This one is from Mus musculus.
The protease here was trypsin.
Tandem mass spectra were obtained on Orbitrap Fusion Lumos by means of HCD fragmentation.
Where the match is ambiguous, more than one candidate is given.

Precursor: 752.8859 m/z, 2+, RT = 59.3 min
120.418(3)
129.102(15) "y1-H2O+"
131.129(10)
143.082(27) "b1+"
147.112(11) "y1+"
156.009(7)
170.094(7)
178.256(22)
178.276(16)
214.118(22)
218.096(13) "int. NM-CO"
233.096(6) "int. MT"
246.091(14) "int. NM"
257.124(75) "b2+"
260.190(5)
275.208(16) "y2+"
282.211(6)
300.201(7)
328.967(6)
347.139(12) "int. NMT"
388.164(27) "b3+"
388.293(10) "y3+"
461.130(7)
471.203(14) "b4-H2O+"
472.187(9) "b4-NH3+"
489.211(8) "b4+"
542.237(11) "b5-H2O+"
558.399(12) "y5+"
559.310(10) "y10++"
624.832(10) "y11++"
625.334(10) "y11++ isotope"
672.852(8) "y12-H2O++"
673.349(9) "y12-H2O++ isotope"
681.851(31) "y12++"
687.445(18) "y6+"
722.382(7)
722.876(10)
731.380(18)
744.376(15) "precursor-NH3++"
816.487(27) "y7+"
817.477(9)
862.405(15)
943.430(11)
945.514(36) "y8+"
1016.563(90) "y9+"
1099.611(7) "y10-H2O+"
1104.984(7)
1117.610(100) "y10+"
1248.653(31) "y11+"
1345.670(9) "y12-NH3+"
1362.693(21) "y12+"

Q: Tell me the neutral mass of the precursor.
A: 1503.757 Da, where the mass equals 2 times (m/z − 1.00728).

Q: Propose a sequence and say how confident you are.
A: [Carbamyl]-VNMTAEEEGLLKK
Estimated probability: 0.85

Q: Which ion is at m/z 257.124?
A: The peak at m/z 257.124 is the ion b2+, which here means the first 2 residues (VN), charge 1+.

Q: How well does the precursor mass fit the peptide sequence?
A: Theory gives m/z 752.8874; the error is then -2.0 ppm.

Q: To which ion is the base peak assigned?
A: Assignment for m/z 1117.610: y10+, i.e. the last 10 residues (TAEEEGLLKK), charge 1+.

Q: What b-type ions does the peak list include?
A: b1, b2, b3 and b4.